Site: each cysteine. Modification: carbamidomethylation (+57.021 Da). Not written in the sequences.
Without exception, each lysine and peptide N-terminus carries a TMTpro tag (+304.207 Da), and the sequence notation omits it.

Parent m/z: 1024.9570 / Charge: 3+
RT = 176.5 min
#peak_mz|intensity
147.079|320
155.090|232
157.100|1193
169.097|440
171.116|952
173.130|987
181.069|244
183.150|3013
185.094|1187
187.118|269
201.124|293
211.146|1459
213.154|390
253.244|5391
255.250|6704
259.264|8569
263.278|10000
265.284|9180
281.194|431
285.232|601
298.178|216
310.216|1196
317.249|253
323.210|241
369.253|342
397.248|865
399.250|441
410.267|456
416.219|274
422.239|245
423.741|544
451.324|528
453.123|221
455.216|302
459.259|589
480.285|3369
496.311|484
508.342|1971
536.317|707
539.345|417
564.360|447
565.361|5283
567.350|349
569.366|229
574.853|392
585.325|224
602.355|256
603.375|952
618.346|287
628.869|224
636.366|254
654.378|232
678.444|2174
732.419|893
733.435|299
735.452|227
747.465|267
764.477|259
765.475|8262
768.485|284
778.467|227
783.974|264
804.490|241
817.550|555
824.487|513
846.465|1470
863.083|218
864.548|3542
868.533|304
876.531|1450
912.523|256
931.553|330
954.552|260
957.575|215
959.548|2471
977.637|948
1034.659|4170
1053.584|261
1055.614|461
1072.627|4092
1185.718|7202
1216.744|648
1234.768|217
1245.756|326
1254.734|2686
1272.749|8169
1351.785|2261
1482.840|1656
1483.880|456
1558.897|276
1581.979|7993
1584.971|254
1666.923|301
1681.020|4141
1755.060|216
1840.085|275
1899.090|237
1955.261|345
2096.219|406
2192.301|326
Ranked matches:
1. QAVENILLSPLVVASSLGLVSLGGK (very strong)
Mods: only the fixed ones | Precursor mass error: +1.2 ppm | Backbone bonds with an ion: 18 of 24 | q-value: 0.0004 | Stretches of unproven order: Q1-V3, P10-V12, A14-S15, S16-L17
Explained peaks: int LS-CO (173.130), int PL-CO (183.150), int SP (185.094), int LS (201.124), int PL (211.146), int LSP (298.178), y1 (451.324), y2 (508.342), y3 (565.361), int PLVVAS (567.350), b3 (603.375), y4 (678.444), b4 (732.419), y5-H2O (747.465), y5 (765.475), b5 (846.465), y6 (864.548), a6 (931.553), b6 (959.548), y7 (977.637), y8 (1034.659), b7-NH3 (1055.614), b7 (1072.627), b8 (1185.718), y10-H2O (1216.744), y10 (1234.768), b9-H2O (1254.734), b9 (1272.749), b10-H2O (1351.785), b12 (1581.979), b13 (1681.020), b18 (2096.219), b19-NH3 (2192.301)

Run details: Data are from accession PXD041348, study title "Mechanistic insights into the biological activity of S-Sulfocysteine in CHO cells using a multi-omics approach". Sampled organism(s): Cricetulus griseus. Conditions of this sample: run type: fraction series; strain: CHO-K1 GS; material: cells; extract: tryptic peptides, high pH reversed-phase fraction; fraction: fraction 4. The digest was prepared with trypsin. Spectra from timsTOF Pro.